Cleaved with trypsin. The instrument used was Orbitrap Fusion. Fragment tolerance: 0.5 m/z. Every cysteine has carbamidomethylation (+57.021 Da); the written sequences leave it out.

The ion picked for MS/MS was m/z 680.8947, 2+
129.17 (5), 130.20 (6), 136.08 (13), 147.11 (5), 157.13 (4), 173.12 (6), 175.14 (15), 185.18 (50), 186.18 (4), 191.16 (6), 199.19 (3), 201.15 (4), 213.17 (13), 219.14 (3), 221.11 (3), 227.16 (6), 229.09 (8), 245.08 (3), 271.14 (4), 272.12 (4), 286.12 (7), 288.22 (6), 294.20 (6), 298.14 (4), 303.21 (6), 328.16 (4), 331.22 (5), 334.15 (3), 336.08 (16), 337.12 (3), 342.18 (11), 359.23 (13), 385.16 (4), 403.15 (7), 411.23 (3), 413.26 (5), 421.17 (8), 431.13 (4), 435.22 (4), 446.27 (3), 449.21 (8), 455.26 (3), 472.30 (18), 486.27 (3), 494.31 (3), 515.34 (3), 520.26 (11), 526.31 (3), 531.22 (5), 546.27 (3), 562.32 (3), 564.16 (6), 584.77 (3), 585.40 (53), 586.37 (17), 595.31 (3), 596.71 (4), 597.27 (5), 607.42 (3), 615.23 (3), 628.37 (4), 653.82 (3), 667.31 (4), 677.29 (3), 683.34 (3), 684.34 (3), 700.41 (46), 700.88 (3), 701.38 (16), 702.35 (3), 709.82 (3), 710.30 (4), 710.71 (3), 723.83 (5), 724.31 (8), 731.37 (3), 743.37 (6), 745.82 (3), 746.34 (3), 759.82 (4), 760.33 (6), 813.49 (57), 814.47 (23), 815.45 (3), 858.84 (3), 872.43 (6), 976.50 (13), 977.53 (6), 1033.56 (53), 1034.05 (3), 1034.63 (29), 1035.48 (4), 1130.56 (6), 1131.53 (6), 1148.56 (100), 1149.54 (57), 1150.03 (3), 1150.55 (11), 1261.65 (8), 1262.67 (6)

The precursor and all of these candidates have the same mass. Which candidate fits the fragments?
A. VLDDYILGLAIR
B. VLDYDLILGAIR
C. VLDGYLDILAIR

C

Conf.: secure
Interpreted peaks: 1148.56: y10+, 813.49: y7+, 1149.54: y10+ isotope, 1033.56: y9+, 585.40: y5+, 185.18: a2+, 700.41: y6+, 814.47: y7+ isotope, 472.30: y4+, 586.37: y5+ isotope, 175.14: y1+, 213.17: b2+, 136.08: Imm-Y, 359.23: y3+, 976.50: y8+, 342.18: y3-NH3+, 520.26: a5+, 1261.65: y11+, 1130.56: y10-H2O+, 1262.67: y11+ isotope, 288.22: y2+, 977.53: y8+ isotope, 385.16: b4+, 271.14: y2-NH3+, 328.16: b3+, 157.13: y1-H2O+, 455.26: y4-NH3+, 683.34: y6-NH3+